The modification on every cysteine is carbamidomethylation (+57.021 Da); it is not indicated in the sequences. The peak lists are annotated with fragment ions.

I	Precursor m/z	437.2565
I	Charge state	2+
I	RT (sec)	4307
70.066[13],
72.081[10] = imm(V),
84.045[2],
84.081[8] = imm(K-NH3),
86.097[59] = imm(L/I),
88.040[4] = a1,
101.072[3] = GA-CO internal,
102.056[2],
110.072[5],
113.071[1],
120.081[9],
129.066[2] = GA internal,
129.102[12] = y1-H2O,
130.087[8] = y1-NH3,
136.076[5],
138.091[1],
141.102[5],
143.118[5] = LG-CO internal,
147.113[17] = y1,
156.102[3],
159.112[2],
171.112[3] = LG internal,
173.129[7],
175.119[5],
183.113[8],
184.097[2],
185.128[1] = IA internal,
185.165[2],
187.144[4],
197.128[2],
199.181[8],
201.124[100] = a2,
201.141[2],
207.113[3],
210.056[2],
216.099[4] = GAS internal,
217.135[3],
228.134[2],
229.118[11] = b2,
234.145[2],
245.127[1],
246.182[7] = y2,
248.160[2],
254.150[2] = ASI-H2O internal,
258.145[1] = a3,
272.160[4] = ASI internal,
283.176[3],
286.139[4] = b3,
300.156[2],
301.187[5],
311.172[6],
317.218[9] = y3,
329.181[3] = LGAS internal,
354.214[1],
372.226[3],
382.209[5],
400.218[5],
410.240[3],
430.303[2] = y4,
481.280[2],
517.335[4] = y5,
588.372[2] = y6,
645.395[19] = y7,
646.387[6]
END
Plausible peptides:
- DLGASIAVK [firm]
Modifications: none
Chemical formula: C38H68N10O13
Error: +2.0 ppm
Intensity explained: 68%
Bond coverage: 7 of 8
From protein: Bifunctional L-3-cyanoalanine synthase/cysteine synthase (cysl-2, O45679)
Order taken from the database: D1-L2

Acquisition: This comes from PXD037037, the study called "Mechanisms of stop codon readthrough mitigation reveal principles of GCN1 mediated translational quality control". Species in the dataset: Caenorhabditis elegans and Homo sapiens. Enzyme: trypsin. Fragmentation: HCD; instrument: Q Exactive HF.